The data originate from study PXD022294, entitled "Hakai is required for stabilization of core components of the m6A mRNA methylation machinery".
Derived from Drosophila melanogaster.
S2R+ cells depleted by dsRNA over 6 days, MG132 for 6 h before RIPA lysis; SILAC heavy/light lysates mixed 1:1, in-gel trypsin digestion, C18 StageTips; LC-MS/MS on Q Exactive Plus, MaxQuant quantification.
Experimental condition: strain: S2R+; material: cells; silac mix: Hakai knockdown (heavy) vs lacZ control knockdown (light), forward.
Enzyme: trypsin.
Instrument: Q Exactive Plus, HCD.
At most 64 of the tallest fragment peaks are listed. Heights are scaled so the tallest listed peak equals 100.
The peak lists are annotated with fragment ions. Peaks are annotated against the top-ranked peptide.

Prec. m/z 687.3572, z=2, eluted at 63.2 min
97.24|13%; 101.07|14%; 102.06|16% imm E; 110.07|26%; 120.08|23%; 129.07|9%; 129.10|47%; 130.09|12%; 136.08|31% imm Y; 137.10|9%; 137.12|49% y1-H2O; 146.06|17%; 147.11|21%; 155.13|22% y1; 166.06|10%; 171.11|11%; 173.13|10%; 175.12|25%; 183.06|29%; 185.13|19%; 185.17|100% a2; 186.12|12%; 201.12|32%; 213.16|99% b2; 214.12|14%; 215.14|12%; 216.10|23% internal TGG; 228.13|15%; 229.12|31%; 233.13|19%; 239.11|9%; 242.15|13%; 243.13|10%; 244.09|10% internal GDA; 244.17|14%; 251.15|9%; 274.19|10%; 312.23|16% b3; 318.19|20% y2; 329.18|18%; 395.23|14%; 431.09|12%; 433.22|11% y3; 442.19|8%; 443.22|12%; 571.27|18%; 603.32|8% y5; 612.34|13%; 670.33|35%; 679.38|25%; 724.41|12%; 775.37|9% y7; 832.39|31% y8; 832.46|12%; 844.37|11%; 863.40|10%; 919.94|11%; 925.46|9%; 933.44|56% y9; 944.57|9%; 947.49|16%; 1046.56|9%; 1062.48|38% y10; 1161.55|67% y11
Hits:
  IVVETGGDAVDYK[Label:13C(6)15N(2)]: 99%
Modified residues: a heavy SILAC label on K13
Elemental formula: C54[13C]6H96N12[15N]2O22
Calculated monoisotopic mass: 1372.6966 Da
Precursor error: +2.4 ppm
Bonds covered: 9 of 12
Protein: Vang-like protein (Vang, A0A0B4KEN4)
Position in protein: 260-272
Neutral mass: 1372.700 Da